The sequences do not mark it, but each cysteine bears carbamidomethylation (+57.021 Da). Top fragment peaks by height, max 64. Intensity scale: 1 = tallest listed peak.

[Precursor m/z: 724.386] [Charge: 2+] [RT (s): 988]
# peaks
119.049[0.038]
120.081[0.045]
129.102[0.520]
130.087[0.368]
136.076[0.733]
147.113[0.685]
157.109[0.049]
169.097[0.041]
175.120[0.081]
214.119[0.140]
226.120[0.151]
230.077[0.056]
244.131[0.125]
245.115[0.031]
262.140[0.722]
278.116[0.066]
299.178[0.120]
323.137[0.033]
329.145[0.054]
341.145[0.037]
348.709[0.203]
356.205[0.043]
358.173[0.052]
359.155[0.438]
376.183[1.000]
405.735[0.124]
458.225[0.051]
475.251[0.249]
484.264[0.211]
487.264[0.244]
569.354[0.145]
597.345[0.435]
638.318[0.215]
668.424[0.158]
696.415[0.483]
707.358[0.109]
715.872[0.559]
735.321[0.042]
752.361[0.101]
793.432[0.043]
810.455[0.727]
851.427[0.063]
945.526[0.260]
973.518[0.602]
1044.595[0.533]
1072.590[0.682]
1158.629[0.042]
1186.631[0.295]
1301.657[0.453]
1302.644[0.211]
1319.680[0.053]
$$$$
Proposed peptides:
  RAQQIVNYVNDK	99%
Modifications: none | Molecular formula: C62H102N20O20 | Bond coverage: 9 of 11 | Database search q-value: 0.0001 | From protein: Protein translocase subunit SecD (secD, Q1D3B6) | Species: Myxococcus xanthus | Precursor neutral mass: 1446.757 Da
Marked peaks: y1 147.11 | y2 262.14 | y3 376.18 | y4 475.25 | y5 638.32 | y6 752.36 | y7 851.43 | b3 356.21 | b4 484.26 | b5 597.35 | b6 696.42 | b6(2+) 348.71 | b7 810.46 | b7(2+) 405.74 | b8 973.52 | b8(2+) 487.26 | b9 1072.59 | b10 1186.63 | b11 1301.66 | y1-H2O 129.10 | y1-NH3 130.09 | y2-H2O 244.13 | y2-NH3 245.12 | y3-H2O 358.17 | y3-NH3 359.16 | y4-NH3 458.23 | y6-NH3 735.32 | b7-NH3 793.43 | a5 569.35 | a6 668.42 | a8 945.53 | a9 1044.60 | precursor-NH3(2+) 715.87 | internal-VN 214.12 | internal-ND 230.08 | internal-VND 329.15 | immonium Y 136.08

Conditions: Sample source (organism): Myxococcus xanthus DK 1622. The sample: strain: DK1622 derivative. The peptides come from proteins digested with trypsin. Instrument = Q Exactive.